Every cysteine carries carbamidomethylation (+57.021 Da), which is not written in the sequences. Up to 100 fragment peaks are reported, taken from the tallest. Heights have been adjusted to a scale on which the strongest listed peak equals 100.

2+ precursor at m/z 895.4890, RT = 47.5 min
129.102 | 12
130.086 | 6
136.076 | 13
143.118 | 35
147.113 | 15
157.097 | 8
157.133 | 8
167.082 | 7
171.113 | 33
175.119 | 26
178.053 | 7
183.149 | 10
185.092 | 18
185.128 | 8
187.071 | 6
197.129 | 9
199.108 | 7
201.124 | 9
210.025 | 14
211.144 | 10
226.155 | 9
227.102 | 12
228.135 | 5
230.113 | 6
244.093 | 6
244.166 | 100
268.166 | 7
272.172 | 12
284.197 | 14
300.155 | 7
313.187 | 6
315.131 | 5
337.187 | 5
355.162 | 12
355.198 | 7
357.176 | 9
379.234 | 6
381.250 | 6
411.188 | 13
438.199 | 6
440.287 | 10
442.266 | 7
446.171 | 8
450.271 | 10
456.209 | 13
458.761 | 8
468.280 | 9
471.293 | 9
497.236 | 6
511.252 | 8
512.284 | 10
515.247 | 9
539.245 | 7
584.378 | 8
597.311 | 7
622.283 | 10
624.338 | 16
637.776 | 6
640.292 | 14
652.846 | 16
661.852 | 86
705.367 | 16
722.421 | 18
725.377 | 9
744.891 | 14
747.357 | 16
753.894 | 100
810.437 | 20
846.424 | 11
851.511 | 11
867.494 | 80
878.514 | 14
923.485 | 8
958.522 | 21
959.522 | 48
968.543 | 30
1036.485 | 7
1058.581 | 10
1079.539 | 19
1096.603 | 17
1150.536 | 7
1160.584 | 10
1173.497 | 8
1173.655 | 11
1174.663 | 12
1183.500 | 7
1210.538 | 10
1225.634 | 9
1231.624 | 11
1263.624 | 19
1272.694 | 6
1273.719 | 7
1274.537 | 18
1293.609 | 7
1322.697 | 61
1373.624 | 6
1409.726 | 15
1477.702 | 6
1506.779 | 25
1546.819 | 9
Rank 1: IGLPSPEQTPGEINIPK (prob. 0.99)
Mods: none
Chemical formula: C80H132N20O26
Theoretical neutral mass: 1788.9622 Da
Explained intensity: 65%
Species: Synechocystis sp.
Order not shown by the fragments: I1-G2, P10-E12, N14-I15
Peaks accounted for: 129.10 is y1-H2O, 130.09 is y1-NH3, 143.12 is a2, 147.11 is y1, 157.10 is PS-CO internal, 167.08 is PS-H2O internal, 171.11 is b2, 183.15 is LP-CO internal, 185.09 is PS internal, 187.07 is GE internal, 199.11 is TP internal, 211.14 is LP internal, 226.16 is y2-H2O, 227.10 is PE internal, 228.14 is IN internal, 230.11 is QT internal, 244.17 is y2, 268.17 is GLP internal, 284.20 is b3, 300.16 is GEI internal, 355.16 is PEQ internal, 355.20 is GLPS internal, 357.18 is EIN internal, 381.25 is b4, 411.19 is PSPE internal, 440.29 is a5, 450.27 is b5-H2O, 456.21 is PEQT internal, 468.28 is b5, 471.29 is y4, 511.25 is PGEIN internal, 539.25 is PSPEQ internal, 584.38 is y5, 624.34 is PGEINI internal, 640.29 is PSPEQT internal, 652.85 is y12-H2O(2+), 661.85 is y12(2+), 705.37 is y13(2+), 744.89 is y14-H2O(2+), 753.89 is y14(2+), 810.44 is y15(2+), 867.49 is y8, 923.49 is b9, 968.54 is y9, 1096.60 is y10, 1225.63 is y11, 1322.70 is y12, 1409.73 is y13, 1506.78 is y14, 1546.82 is b15

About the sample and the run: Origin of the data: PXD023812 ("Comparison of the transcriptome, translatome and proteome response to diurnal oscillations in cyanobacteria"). The sample was sourced from Synechocystis sp. PCC 6803 substr. GT-I. Conditions of this sample: strain: PCC 6803 substrain GT-I; material: cells; medium: BG-11; setting: turbidostat photobioreactor, artificial day-night light regime, 7% CO2. Protease used: trypsin. The measurements used Q Exactive HF as the mass spectrometer and HCD for fragmentation.